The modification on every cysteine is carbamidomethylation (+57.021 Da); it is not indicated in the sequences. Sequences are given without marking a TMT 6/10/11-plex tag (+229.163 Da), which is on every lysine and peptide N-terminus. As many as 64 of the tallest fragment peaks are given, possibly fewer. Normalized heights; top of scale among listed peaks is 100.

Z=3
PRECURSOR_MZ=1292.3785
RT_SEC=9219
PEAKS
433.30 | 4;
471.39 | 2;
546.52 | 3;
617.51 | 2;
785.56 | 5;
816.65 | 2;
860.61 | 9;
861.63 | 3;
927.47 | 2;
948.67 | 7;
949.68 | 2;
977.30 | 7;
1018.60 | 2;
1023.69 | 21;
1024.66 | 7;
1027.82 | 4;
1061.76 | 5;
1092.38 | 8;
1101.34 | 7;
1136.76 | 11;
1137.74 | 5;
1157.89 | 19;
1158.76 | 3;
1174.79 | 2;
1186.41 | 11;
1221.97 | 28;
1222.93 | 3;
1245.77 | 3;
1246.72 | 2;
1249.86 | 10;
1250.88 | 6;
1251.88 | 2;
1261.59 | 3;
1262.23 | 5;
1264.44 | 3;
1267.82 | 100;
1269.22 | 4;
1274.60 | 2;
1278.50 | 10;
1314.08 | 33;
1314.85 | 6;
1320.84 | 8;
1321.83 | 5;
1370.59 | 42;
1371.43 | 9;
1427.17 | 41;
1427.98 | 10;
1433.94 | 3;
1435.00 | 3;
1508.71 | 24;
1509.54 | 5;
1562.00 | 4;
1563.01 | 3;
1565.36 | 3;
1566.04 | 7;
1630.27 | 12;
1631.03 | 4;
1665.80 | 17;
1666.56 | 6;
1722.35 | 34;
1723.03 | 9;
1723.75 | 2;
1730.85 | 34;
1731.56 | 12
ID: NKDQEVNFQEYVTFLGALALIYNEALKG
Estimated probability: 99%
PTMs: only the fixed ones; Chemical formula: C170[13C]12H283N38[15N]3O51; Error: +0.3 ppm; Share of listed intensity explained: 73%; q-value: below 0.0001; Source protein: Protein S100-A6 (S100A6, P06703); Residues: 63-90; Order not shown by the fragments: N1-D3, Q4-V12, L15-G16, A17-L18
Matched peaks: 433.30 [y2], 546.52 [y3], 617.51 [y4], 816.65 [b3], 860.61 [y6], 861.63 [y6 iso1], 977.30 [b12++], 1023.69 [y7], 1024.66 [y7 iso1], 1027.82 [b13++], 1101.34 [b14++], 1136.76 [y8], 1137.74 [y8 iso1], 1157.89 [y19++ or b15++], 1186.41 [b16++], 1221.97 [y20++ or b17++], 1249.86 [y9], 1250.88 [y9 iso1], 1267.82 [b27+++], 1269.22 [b18-H2O++], 1278.50 [b18++], 1314.08 [b19++], 1320.84 [y10], 1321.83 [y10 iso1], 1370.59 [b20++], 1427.17 [b21++], 1508.71 [b22++], 1565.36 [b23++], 1630.27 [b24++], 1665.80 [b25++], 1722.35 [b26++]

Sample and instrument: The sample under study is from Homo sapiens. For digestion, trypsin was used. Setup: Orbitrap Fusion, CID. Low-resolution MS/MS; allow 0.5 m/z on fragment masses.